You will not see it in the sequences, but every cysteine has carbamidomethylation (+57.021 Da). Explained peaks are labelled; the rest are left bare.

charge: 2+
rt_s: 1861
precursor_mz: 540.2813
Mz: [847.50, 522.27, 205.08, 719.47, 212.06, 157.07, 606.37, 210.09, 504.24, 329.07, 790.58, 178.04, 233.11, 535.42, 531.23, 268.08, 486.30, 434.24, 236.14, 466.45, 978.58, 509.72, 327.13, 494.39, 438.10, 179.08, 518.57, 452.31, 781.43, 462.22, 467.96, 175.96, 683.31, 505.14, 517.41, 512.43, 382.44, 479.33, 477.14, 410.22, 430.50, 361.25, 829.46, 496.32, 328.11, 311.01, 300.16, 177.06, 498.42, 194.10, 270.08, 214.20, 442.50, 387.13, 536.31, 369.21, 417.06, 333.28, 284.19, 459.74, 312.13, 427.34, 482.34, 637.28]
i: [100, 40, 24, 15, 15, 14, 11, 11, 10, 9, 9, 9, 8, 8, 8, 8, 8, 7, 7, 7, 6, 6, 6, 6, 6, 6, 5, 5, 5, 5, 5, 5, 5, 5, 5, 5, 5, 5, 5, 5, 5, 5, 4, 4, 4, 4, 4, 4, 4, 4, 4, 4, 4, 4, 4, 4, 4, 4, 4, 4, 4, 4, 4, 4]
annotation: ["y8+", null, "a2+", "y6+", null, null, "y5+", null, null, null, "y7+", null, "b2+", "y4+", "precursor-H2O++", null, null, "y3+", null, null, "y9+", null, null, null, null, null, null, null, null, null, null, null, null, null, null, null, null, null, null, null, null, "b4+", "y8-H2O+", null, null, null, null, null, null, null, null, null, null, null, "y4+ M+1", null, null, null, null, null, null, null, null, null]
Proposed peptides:
  TMGALATTWK 0.99
Modifications: none
Chemical formula: C48H78N12O14S
Monoisotopic mass: 1078.5481 Da
Intensity explained: 40%
Bonds covered: 7 of 9
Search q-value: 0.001

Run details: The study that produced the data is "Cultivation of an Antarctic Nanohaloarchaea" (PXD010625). Sample details: run type: fraction series; organism: Candidatus Nanohaloarchaeum antarcticus with Halorubrum lacusprofundi (enrichment co-culture); material: cells (whole cell protein extract); extract: SDS-PAGE gel slice, in-gel trypsin digest; fraction: gel slice above 315 kDa. Proteins were proteolysed with trypsin. The instrument was Orbitrap Fusion Lumos. The fragment scans are low resolution (about ±0.5 m/z).